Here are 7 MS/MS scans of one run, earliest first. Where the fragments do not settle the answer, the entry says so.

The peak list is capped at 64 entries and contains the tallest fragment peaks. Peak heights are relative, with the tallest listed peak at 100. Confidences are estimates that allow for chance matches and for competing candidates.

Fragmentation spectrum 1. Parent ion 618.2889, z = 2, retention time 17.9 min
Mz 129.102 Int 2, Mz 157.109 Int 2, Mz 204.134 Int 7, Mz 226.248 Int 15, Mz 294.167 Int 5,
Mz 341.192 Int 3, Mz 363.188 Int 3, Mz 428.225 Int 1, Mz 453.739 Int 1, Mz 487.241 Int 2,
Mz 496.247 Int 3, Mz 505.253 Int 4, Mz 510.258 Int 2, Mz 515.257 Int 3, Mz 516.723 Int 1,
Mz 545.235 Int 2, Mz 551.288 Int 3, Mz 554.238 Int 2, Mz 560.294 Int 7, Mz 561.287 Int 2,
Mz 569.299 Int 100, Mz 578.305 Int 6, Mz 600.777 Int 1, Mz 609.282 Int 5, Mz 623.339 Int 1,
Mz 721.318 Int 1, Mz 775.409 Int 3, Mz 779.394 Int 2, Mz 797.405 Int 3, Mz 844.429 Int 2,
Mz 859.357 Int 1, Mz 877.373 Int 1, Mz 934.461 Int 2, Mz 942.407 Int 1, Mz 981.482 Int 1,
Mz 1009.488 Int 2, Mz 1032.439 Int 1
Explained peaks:
y2+: 204.134
y3+: 341.192
y4+: 428.225
y5+: 515.257
y7+: 775.409
y8+: 942.407
b2+: 294.167
b5+: 721.318
b8+: 1032.439
b8++: 516.723
b9++: 545.235
y1-H2O+: 129.102
y8-H3PO4+: 844.429
y9-H3PO4+: 981.482
b3-H3PO4+: 363.188
b4-H3PO4+: 510.258
b5-H3PO4+: 623.339
b7-H3PO4+: 797.405
b7-H2O+: 877.373
b8-H3PO4+: 934.461
b9-H3PO4++: 496.247
p-H3PO4++: 569.299
p-H2O++: 609.282
Possible identities:
#1 RHS(+79.97)FISSHGK	99%

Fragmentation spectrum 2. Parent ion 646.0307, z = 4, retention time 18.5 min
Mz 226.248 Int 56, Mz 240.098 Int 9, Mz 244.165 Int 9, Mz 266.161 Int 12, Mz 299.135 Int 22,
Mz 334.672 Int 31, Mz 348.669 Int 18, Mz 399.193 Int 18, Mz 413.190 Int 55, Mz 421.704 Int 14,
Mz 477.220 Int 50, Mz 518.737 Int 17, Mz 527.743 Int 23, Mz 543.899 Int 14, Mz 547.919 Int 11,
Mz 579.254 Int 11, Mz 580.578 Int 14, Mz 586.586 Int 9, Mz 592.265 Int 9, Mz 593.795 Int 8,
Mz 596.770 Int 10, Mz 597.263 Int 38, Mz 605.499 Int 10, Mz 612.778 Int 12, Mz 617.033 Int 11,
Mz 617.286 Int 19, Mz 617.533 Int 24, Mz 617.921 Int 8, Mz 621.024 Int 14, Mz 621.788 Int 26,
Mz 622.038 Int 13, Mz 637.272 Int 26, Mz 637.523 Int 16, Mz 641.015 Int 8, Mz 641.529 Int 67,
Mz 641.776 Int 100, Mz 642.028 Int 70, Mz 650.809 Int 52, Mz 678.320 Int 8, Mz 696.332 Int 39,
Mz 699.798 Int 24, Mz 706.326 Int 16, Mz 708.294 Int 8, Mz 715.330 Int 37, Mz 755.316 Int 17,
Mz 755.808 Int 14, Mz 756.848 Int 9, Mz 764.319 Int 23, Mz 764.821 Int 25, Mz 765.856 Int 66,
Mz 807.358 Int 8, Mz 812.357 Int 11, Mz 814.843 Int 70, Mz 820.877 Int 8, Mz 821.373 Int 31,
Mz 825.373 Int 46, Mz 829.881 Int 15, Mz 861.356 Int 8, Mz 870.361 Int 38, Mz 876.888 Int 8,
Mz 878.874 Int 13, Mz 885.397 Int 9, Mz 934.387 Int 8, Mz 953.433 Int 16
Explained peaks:
y2+: 244.165
y11++: 699.798
y12++: 764.319
y13++: 814.843
y14++: 878.874
b2+: 266.161
b5+: 597.263
b5++: 299.135
b6+: 696.332
b6++: 348.669
b7+: 825.373
b7++: 413.190
b8+: 953.433
b8++: 477.220
b9++: 527.743
b10++: 592.265
y11-H3PO4++: 650.809
y12-H3PO4++: 715.330
y12-H2O++: 755.316
y12-NH3++: 755.808
y13-H3PO4++: 765.856
y14-H3PO4++: 829.881
y14-NH3++: 870.361
y15-H2O++: 934.387
b5-H2O+: 579.254
b6-H2O+: 678.320
b7-H2O+: 807.358
b9-H2O++: 518.737
p-H2O++++: 641.529
p-NH3++++: 641.776
p-NH3++++ iso1: 642.028
y12++ iso1: 764.821
Possible identities:
#1 KHESDVEQTEDSS(+79.97)NEEEKRPK	45%
#2 KHESDVEQTEDS(+79.97)SNEEEKRPK	40%

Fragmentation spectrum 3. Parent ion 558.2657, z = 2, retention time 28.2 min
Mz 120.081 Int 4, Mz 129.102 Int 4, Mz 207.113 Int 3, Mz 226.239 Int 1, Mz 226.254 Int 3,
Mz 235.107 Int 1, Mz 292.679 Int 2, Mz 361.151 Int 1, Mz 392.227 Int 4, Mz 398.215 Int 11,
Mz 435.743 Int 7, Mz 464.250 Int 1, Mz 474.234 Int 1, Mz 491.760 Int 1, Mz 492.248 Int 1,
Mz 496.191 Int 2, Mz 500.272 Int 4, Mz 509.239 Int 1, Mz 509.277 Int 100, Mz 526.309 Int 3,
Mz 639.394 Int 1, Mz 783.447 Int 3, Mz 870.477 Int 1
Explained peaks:
y4+: 496.191
b2+: 235.107
b5+: 492.248
y4-H3PO4+: 398.215
y5-H3PO4+: 526.309
y6-H3PO4+: 639.394
y8-H3PO4+: 783.447
y8-H3PO4++: 392.227
y9-H3PO4+: 870.477
y9-H3PO4++: 435.743
b4-H2O+: 361.151
b5-H2O+: 474.234
a2+: 207.113
a5+: 464.250
p-H3PO4++: 509.277
F immonium: 120.081
Possible identities:
#1 FSGSLKPGS(+79.97)R	99%

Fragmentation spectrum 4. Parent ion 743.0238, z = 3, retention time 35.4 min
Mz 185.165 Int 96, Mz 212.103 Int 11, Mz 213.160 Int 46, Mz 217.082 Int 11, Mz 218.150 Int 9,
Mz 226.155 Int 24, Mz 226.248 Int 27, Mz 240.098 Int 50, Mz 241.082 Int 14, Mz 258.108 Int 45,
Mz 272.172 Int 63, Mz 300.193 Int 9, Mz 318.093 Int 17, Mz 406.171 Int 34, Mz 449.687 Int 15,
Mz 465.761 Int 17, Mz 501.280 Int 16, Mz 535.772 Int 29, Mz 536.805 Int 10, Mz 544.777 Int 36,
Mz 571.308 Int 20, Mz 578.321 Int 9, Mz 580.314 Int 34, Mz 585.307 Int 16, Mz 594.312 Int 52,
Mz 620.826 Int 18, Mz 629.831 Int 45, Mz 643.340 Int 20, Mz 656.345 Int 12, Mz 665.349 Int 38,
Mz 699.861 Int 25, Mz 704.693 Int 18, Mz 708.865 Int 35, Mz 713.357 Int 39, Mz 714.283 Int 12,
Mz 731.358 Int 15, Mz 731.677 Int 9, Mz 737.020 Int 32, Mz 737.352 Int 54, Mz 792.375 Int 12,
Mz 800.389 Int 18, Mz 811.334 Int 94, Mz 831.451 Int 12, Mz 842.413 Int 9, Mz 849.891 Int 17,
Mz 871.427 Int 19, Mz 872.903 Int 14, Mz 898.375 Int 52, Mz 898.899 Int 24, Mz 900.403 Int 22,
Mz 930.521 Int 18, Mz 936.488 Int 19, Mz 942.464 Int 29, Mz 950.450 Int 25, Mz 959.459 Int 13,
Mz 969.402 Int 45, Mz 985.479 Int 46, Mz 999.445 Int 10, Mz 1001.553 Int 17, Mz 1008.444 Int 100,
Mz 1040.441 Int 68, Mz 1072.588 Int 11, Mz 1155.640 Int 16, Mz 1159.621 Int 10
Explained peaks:
y2+: 272.172
y6+: 714.283
y7+: 811.334
y7++: 406.171
y8+: 898.375
y8++: 449.687
y9+: 969.402
y10+: 1040.441
y17++: 872.903
y19++: 985.479
b2+: 258.108
b5+: 580.314
b10++: 544.777
b11++: 594.312
b12++: 629.831
b13++: 665.349
b14++: 708.865
y7-H3PO4+: 713.357
y8-H3PO4+: 800.389
y9-H3PO4+: 871.427
y10-H3PO4+: 942.464
y19-H3PO4++: 936.488
b2-H2O+: 240.098
b2-NH3+: 241.082
b10-H2O++: 535.772
b11-H2O++: 585.307
b12-H2O++: 620.826
b13-H2O++: 656.345
b14-H2O++: 699.861
p-H2O+++: 737.020
p-NH3+++: 737.352
int(PK): 226.155
Possible identities:
#1 EQPKPHLSNGVAASPTSSS(+79.97)PR	80%
#2 EQPKPHLSNGVAASPTSS(+79.97)SPR	10%
#3 EQPKPHLSNGVAASPTS(+79.97)SSPR	5%

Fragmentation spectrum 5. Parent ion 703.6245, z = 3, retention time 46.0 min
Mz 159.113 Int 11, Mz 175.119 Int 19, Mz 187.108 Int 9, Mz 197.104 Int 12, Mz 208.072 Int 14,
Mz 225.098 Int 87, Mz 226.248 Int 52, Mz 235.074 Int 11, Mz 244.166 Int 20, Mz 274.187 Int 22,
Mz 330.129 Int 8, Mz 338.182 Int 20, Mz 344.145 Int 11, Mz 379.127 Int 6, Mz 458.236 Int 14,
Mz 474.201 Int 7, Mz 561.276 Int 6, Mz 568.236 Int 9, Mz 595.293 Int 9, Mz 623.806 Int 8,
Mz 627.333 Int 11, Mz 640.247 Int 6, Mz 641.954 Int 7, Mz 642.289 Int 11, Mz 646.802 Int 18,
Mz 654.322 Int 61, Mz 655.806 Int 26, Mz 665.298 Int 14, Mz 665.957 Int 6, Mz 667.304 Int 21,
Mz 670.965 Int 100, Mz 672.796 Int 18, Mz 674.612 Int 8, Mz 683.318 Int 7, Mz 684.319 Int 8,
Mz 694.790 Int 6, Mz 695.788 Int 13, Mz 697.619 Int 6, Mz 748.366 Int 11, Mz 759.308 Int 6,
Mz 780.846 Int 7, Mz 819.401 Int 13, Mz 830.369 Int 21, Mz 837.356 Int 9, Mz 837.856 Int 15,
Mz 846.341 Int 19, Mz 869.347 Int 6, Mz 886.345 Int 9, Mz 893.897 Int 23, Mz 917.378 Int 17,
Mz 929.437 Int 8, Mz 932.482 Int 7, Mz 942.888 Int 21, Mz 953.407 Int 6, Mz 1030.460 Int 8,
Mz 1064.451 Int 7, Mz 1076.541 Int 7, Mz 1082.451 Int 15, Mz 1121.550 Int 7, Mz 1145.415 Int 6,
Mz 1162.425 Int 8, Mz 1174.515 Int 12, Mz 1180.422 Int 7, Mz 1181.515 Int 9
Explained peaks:
y1+: 175.119
y2+: 274.187
y9+: 1180.422
y10++: 640.247
y14++: 886.345
y15++: 942.888
y16+++: 674.612
b2+: 225.098
b3+: 338.182
b5+: 568.236
b6+: 667.304
b7+: 830.369
b8+: 929.437
y4-H3PO4+: 458.236
y5-H3PO4+: 595.293
y8-H3PO4+: 953.407
y9-H3PO4+: 1082.451
y9-H2O+: 1162.425
y10-H3PO4+: 1181.515
y11-H3PO4++: 672.796
y14-H3PO4++: 837.356
y15-H3PO4++: 893.897
b15-H3PO4++: 869.347
a2+: 197.104
p-H3PO4+++: 670.965
p-H2O+++: 697.619
int(DDV): 330.129
int(LDD): 344.145
y14-H3PO4++ iso1: 837.856
Possible identities:
#1 SHLDDVYVEDDQHDS(+79.97)VR	99%

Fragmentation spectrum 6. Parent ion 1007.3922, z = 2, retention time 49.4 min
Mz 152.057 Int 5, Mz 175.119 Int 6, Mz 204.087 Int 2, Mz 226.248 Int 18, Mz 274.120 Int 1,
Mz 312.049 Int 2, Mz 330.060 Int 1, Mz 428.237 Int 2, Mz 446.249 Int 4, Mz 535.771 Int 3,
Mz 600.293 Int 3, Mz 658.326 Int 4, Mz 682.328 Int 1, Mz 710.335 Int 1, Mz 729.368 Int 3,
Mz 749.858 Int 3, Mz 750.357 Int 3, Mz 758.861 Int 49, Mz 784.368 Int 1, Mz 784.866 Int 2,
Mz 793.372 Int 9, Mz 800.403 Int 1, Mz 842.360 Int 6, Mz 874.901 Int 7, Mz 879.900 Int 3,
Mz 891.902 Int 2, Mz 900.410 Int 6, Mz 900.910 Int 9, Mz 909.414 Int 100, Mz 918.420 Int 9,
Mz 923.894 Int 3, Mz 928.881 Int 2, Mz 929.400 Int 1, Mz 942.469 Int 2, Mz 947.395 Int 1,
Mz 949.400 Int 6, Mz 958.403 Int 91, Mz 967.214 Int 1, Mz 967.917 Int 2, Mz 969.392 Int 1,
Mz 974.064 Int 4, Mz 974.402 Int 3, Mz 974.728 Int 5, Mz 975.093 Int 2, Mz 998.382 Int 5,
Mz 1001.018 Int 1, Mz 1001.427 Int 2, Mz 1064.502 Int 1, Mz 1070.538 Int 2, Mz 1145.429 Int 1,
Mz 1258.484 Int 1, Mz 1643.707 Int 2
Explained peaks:
y1+: 175.119
y3+: 446.249
y5+: 658.326
y6+: 729.368
y7+: 800.403
y9+: 942.469
y11+: 1070.538
y11++: 535.771
y12++: 600.293
y14++: 710.335
y15++: 758.861
y16++: 842.360
y17++: 923.894
y3-H2O+: 428.237
y15-H2O++: 749.858
y16-H3PO4++: 793.372
y17-H3PO4++: 874.901
b13-H3PO4+: 1258.484
p-H3PO4++: 958.403
p-H2O++: 998.382
y15-H2O++ iso1: 750.357
Possible identities:
#1 S(+79.97)YS(+79.97)PGYEGAAAAAPDRDR	98%

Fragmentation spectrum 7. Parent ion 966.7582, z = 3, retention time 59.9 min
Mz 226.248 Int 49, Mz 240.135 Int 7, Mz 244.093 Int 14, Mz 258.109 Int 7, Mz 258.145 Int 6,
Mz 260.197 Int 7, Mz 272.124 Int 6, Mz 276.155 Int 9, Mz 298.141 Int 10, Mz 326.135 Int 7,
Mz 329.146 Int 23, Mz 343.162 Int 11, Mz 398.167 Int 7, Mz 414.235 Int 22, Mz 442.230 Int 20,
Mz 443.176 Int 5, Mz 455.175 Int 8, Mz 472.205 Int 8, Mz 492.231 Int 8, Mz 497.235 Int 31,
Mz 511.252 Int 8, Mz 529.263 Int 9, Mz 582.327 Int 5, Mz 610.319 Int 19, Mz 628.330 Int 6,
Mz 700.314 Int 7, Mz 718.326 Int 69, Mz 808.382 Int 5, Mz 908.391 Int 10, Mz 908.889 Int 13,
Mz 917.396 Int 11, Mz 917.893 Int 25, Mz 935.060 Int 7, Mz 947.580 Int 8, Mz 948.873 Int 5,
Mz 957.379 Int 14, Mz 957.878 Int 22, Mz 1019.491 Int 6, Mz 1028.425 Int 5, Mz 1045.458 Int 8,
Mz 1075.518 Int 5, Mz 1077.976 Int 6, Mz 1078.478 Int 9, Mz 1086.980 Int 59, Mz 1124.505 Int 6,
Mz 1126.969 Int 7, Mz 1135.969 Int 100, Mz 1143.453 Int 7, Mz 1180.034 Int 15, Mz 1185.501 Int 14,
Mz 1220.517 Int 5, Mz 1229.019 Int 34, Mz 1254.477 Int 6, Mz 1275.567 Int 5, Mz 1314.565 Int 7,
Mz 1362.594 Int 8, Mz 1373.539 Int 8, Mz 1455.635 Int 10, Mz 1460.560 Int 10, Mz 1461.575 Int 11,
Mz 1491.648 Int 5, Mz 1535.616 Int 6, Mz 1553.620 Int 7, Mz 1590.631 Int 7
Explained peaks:
y2+: 276.155
y4+: 492.231
y6+: 718.326
y9+: 1019.491
y20++: 1135.969
y21++: 1185.501
y22++: 1229.019
b3+: 272.124
b4+: 329.146
b5+: 442.230
b6+: 529.263
b7+: 628.330
y2-H2O+: 258.145
y6-H2O+: 700.314
y20-H3PO4++: 1086.980
y20-H2O++: 1126.969
y22-H3PO4++: 1180.034
y22-NH3++: 1220.517
b6-H2O+: 511.252
b7-H2O+: 610.319
a5+: 414.235
int(AEG): 258.109
int(PETD): 443.176
Possible identities:
#1 AAEGISVPDNSQGQS(+79.97)DKDTSIPETDEK	55%
#2 AAEGISVPDNS(+79.97)QGQSDKDTSIPETDEK	25%
#3 AAEGISVPDNSQGQSDKDTS(+79.97)IPETDEK	5%

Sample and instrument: organism=Arabidopsis thaliana. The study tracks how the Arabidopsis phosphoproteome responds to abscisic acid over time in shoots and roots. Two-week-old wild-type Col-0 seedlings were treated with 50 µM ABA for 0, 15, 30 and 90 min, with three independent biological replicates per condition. Recorded for this sample: strain: Col-0; genotype: wild type; material: root; treatment: abscisic acid (ABA); dose: 50 µM; time: 0 min; extract: phosphopeptide enrichment (HAMMOC). The peptides result from digestion with trypsin. MS2 spectra: HCD, acquired on Q Exactive.